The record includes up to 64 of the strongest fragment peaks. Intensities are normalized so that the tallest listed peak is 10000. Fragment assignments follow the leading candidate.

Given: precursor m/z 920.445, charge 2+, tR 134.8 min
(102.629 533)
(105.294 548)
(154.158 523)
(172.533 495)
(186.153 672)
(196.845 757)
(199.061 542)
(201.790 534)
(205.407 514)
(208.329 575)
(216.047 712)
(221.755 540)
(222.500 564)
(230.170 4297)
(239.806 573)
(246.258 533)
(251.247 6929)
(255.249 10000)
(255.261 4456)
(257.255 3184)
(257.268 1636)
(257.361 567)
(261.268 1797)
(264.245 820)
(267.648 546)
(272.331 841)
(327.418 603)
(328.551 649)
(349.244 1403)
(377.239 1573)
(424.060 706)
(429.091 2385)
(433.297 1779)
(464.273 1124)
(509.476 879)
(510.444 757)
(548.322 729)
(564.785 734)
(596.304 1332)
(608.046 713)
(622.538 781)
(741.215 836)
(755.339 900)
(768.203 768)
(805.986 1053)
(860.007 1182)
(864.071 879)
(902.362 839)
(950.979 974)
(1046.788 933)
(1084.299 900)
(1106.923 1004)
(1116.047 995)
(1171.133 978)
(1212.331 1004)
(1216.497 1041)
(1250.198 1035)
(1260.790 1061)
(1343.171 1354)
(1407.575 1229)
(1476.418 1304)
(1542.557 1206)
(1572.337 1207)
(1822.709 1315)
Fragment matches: 230.170: intact tag | 349.244: a1 | 377.239: b1 | 433.297: y2 | 464.273: b2 | 548.322: y3 | 596.304: a3 | 755.339: b4 | 1407.575: b9
Candidate sequences:
- [+229.1629]-FSC[+57.0215]MSWTYDGK[+229.1629]	fairly confident
Modifications: a TMT 6/10/11-plex tag on the N-terminus, carbamidomethylation on C3 and a TMT 6/10/11-plex tag on K11 | Calculated mass: 1838.8737 Da | Source protein: Prolyl endopeptidase (A0A3Q2C866) | Position in protein: 172-182 | Species: Cyprinodon variegatus | Precursor neutral mass: 1838.875 Da | Residues the ladder does not order: C3-M4, S5-Y8, G10-K11

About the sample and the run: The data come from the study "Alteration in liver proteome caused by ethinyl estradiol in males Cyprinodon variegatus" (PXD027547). The biological source of the sample is Cyprinodon variegatus. Recorded for this sample: run type: fraction series; material: liver; sex: male; TMT mix: 5 ethinyl estradiol 100 ng/L pools and 5 solvent control (DMSO) pools; time: 7 days exposure. The protein sample was treated with trypsin for digestion. The instrument was LTQ Orbitrap Elite.